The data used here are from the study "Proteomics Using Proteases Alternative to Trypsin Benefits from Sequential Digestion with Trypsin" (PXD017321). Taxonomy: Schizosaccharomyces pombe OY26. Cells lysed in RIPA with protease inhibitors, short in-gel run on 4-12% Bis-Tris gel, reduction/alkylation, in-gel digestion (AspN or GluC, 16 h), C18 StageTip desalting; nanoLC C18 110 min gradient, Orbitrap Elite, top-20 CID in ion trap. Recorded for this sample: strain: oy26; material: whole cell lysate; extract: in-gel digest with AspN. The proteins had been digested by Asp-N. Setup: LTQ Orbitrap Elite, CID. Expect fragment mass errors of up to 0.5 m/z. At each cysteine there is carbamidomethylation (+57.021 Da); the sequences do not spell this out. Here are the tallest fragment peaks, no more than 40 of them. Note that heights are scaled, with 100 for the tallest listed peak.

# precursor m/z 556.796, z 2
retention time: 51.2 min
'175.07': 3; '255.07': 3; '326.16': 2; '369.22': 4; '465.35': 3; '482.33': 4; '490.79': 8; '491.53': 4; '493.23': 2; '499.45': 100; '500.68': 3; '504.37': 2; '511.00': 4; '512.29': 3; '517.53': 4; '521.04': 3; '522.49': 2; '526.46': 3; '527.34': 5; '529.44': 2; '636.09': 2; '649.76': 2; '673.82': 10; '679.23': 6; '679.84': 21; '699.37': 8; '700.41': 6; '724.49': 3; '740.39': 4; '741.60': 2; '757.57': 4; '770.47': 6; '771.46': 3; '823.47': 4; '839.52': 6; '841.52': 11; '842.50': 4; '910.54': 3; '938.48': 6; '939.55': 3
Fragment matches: y1 (175.07) | b2-NH3 (255.07) | b3-NH3 (326.16) | y8 2+ (499.45) | y5 (699.37) | b6 (740.39) | y6 (770.47) | y6 M+1 (771.46) | y7-H2O (823.47) | b7 (839.52) | y7 (841.52) | y7 M+1 (842.50) | a8 (910.54) | b8 (938.48) | b8 M+1 (939.55)
Candidates: {"DRAAYYVVR": 0.99}
Mods: none
Chemical formula: C50H77N15O14
Calculated monoisotopic mass: 1111.5774 Da
Matched intensity: 60%
Cleavages seen: 7 of 8
Protein: Cysteine synthase 1 (cys11, O59701)
Location: 55-63
Organism: Schizosaccharomyces pombe
Precursor neutral mass: 1111.577 Da
Residues the ladder does not order: none